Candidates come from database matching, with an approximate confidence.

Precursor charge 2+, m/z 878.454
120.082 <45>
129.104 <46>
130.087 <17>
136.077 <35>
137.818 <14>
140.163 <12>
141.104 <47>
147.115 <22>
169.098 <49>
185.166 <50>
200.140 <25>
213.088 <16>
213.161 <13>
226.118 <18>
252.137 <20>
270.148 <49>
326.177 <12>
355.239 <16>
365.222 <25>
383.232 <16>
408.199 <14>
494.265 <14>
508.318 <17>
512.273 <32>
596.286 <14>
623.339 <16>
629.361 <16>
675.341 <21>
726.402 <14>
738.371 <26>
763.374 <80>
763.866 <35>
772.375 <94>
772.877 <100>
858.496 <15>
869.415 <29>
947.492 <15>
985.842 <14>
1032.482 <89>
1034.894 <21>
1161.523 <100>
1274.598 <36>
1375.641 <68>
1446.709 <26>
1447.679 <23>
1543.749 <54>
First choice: IVPATLEYMDDFTIK (confidence 0.99)
Modified residues: none
Bonds covered: 11 of 14
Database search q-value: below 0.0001
Protein: Glycolate oxidase subunit GlcD (C3Y92_09510, A0A4P6HL93)
Position in protein: 244-258
Observed mass: 1754.893 Da
Assigned peaks:
Imm-F: 120.082
y(1)-H2O: 129.104
y(1)-NH3: 130.087
Imm-Y: 136.077
PA-CO internal: 141.104
y(1): 147.115
PA internal: 169.098
a(2): 185.166
b(2): 213.161
PAT-H2O internal: 252.137
PAT internal: 270.148
PATL internal: 383.232
y(4): 508.318
PATLE internal: 512.273
y(5): 623.339
PATLEY internal: 675.341
y(6): 738.371
y(13)-H2O(2+): 763.374
y(13)-NH3(2+): 763.866
y(13)(2+): 772.375
y(13)(2+)+i: 772.877
y(7): 869.415
y(8): 1032.482
y(9): 1161.523
y(10): 1274.598
y(11): 1375.641
y(12): 1446.709
y(13): 1543.749

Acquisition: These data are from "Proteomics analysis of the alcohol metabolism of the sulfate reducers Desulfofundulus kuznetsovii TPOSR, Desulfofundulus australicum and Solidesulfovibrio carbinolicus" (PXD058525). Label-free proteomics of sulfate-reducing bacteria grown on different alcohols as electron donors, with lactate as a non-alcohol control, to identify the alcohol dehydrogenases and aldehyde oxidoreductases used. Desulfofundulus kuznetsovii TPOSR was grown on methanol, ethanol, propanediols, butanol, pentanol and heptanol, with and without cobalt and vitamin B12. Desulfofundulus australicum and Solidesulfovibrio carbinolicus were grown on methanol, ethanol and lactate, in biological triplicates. Experimental condition: material: cells; genotype: wild type; treatment: electron donor: ethanol; dose: 20 mM; medium: sulfate basal medium with cobalt and vitamin B12; time: mid-exponential phase. Digestion was done with trypsin. Spectra were acquired by HCD fragmentation; the instrument was Orbitrap Exploris 480.